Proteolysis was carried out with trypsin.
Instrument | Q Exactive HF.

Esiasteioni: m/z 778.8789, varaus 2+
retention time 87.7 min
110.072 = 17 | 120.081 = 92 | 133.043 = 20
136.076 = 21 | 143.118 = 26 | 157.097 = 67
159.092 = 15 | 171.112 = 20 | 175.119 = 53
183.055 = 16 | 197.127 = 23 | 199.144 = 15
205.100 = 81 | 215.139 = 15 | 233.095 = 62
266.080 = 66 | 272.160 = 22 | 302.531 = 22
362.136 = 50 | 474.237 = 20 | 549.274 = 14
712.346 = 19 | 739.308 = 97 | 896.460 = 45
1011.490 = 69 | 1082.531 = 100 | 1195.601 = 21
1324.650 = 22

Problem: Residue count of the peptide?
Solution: 14 residues.

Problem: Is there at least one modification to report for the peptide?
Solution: None to report.

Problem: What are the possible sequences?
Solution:
#1 TMEIADALYGVSMR (prob. 0.99)

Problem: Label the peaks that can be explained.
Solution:
- 175.119: y1
- 549.274: y5
- 712.346: y6
- 896.460: y8
- 1011.490: y9
- 1082.531: y10
- 1195.601: y11
- 1324.650: y12
- 233.095: b2
- 362.136: b3
- 205.100: a2
- 157.097: internal GV
- 136.076: immonium Y

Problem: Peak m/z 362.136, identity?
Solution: Peak at m/z 362.136, assigned b3: the first 3 residues (TME), charge 1+.

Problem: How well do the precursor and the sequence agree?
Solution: Taking 778.8760 as the calculated m/z, the error equals +3.7 ppm.

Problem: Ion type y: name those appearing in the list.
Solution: y1, y5, y6, y8, y9, y10, y11 and y12.